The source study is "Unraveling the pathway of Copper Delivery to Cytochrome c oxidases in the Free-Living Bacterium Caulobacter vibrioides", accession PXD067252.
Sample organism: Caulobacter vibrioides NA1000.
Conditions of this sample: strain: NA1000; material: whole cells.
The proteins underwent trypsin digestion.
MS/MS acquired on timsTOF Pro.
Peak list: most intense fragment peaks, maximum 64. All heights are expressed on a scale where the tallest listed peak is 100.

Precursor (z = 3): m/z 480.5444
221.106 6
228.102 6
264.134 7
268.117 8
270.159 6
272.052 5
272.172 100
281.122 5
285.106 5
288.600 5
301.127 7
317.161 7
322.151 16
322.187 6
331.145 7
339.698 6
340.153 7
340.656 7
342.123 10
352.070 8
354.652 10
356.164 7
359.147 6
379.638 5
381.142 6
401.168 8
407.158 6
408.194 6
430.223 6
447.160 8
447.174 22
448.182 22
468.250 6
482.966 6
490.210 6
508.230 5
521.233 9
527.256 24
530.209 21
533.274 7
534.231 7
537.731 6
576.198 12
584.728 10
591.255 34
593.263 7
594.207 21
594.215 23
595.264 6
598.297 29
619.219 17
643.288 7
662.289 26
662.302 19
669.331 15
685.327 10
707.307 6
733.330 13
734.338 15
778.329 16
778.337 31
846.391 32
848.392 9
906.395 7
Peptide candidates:
1. DHGHM[Oxidation]LAAGM[Oxidation]DPR (prob. 99%)
Error: +2.2 ppm
Bonds covered: 7 of 12
Species: Caulobacter vibrioides
Residues whose order the peaks leave open: D1-H4, M10-D11, P12-R13
Annotation: 272.172 y2; 288.600 b5-H2O(2+); 342.123 GHM[Oxidation] internal; 447.174 b4; 527.256 y5-CH4SO; 530.209 b5-CH4SO; 534.231 y4; 576.198 b5-H2O; 584.728 b11(2+); 591.255 y5; 594.207 b5; 598.297 y6-CH4SO; 662.289 y6; 669.331 y7-CH4SO; 707.307 b6; 733.330 y7; 778.329 b7; 906.395 b9